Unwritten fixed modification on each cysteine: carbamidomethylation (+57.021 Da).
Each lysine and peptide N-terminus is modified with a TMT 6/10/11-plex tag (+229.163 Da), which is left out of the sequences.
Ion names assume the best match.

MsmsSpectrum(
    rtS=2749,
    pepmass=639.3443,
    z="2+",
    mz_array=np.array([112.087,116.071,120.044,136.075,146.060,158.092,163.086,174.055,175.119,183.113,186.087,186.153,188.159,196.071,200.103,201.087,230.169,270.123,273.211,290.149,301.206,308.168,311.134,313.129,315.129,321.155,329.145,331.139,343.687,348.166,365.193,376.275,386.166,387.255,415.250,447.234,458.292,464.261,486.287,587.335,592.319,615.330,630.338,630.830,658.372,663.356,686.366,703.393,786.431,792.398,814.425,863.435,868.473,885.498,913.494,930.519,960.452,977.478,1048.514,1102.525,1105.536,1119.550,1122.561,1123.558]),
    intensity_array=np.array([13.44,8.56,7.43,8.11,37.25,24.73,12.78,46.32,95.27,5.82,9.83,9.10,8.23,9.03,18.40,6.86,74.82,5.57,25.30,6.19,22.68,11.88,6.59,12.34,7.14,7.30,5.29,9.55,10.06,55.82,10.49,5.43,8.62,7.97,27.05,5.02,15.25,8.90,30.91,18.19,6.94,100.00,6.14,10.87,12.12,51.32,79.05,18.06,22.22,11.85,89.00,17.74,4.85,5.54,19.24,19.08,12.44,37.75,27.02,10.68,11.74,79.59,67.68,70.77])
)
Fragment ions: 175.12 is y1, 365.19 is y2, 464.26 is y3, 592.32 is y4, 663.36 is y5, 792.40 is y6, 863.44 is y7, 977.48 is y8, 301.21 is b1, 415.25 is b2, 486.29 is b3, 615.33 is b4, 686.37 is b5, 814.43 is b6, 913.49 is b7, 158.09 is y1-NH3, 348.17 is y2-NH3, 447.23 is y3-NH3, 960.45 is y8-NH3, 273.21 is a1, 387.26 is a2, 458.29 is a3, 587.34 is a4, 658.37 is a5, 786.43 is a6, 885.50 is a7, 630.34 is prec-H2O 2+, 630.83 is prec-NH3 2+, 186.09 is internal NA, 200.10 is internal AQ, 201.09 is internal AE, 290.15 is internal VW[Trp->Kynurenin], 311.13 is internal EAQ-H2O, 315.13 is internal NAE, 329.15 is internal EAQ, 386.17 is internal NAEA, 112.09 is immonium R-NH3, 230.17 is cleaved tag
Candidate peptides:
#1 ANAEAQVW[Trp->Kynurenin]R [0.90]
Elemental formula: C52[13C]4H89N16[15N]O17 | Calculated monoisotopic mass: 1276.6727 Da | Precursor error: +1.1 ppm | Share of listed intensity explained: 65% | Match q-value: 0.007 | Neutral mass: 1276.674 Da

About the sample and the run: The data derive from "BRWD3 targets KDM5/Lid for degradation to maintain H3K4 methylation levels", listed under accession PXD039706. Organism of origin: Drosophila melanogaster. Sample details: material: embryos; time: 18-24 h after egg laying; extract: anti-HA immunoprecipitation; mixed conditions: BRWD3-HA IP and Oregon-R control IP, 3 replicates each. Proteolysis: trypsin. These are HCD spectra acquired on Orbitrap Fusion.